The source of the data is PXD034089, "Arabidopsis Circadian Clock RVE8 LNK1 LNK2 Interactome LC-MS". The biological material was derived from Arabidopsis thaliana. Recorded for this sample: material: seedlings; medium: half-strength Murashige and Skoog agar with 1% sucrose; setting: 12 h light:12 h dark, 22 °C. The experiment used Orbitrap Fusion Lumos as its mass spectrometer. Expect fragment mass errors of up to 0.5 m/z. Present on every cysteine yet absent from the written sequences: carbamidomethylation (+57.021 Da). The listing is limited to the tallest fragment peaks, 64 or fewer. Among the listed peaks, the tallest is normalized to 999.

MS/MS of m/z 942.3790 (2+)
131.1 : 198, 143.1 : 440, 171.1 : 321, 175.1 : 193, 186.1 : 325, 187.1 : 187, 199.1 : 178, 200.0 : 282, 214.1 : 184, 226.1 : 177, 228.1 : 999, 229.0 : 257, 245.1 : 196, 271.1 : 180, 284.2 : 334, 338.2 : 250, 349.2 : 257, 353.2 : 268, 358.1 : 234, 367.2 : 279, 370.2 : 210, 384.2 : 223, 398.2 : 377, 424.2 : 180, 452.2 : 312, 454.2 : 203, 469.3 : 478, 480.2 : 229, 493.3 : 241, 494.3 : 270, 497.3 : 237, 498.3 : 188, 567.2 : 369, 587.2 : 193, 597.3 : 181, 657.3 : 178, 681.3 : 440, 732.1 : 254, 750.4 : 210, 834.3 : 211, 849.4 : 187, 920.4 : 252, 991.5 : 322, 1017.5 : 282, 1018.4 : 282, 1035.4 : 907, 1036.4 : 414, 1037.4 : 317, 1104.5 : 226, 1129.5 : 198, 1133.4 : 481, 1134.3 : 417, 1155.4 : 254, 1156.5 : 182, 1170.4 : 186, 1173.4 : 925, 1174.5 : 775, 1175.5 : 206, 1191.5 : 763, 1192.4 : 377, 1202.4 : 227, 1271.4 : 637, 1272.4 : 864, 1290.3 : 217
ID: GLLNVSS(ph)PSTS(ph)GMGSSSR
Posterior probability: 75%
Close rivals: GLLNVS(ph)SPSTS(ph)GMGSSSR (prob. 10%)
The site of the modification is ambiguous.
Precursor neutral mass: 1882.743 Da
Assignments for the first candidate: 143.1 a2; 171.1 b2; 175.1 y1; 245.1 y2-NH3; 284.2 b3; 349.2 y3; 370.2 a4; 398.2 b4; 469.3 a5; 480.2 b5-NH3; 493.3 y5; 497.3 b5; 567.2 y11²⁺ or b6-NH3; 681.3 y7; 750.4 b8-H3PO4 or y8-H3PO4; 1018.4 b10-H2O; 1035.4 y11-H3PO4; 1036.4 y10 or b10; 1133.4 y11; 1134.3 y11 isotope; 1202.4 y12-H3PO4